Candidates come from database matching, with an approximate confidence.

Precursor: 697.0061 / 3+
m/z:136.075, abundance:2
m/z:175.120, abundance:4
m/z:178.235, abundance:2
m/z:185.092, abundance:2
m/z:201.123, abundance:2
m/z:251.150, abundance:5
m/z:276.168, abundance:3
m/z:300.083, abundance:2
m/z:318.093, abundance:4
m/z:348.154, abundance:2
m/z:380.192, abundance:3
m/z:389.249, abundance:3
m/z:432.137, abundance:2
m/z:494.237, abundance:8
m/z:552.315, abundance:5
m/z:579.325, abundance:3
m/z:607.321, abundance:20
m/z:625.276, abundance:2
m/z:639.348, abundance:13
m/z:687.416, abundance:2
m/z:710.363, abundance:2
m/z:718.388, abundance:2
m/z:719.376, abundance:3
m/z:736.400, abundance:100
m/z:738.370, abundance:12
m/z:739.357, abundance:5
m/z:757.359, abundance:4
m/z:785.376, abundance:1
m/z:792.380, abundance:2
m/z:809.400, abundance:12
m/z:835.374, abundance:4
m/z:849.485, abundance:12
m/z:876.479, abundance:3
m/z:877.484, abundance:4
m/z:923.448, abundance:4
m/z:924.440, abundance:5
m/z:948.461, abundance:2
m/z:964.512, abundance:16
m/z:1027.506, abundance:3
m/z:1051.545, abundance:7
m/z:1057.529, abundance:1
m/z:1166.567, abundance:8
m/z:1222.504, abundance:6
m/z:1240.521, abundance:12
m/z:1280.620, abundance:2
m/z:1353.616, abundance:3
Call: LHENLMANN[+0.9840]SDLPSYITR [65%]; or LHENLMANN[+0.9840]SDLPSYLTR [30%]
The I/L forms fit the peaks equally well.
Explained peaks, taking the likeliest candidate:
736.400  y6
607.321  b5
964.512  y8
639.348  y5
849.485  y7
1240.521  b11
809.400  b7
738.370  b6
1166.567  y10
494.237  b4
1051.545  y9
552.315  y4
251.150  b2
923.448  b8
318.093  internal-N[+0.9840]SD
175.120  y1
579.325  a5
380.192  b3
719.376  y6-NH3
276.168  y2
1353.616  b12
389.249  y3
710.363  a6
300.083  internal-N[+0.9840]SD-H2O
1280.620  y11
432.137  internal-NN[+0.9840]SD
718.388  y6-H2O
348.154  internal-PSY
792.380  b7-NH3
185.092  internal-PS
136.075  Imm-Y

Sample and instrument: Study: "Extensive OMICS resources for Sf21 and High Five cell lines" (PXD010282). The study's record names Spodoptera frugiperda and Trichoplusia ni. Recorded for this sample: strain: High Five; material: cells; extract: tryptic peptides, high pH reversed-phase prefractionated; method: MaxQuant Andromeda peak list, HCD FTMS. The proteins were cleaved with trypsin. Multiply charged fragments may be listed at their singly charged m/z, since the data were charge-deconvoluted.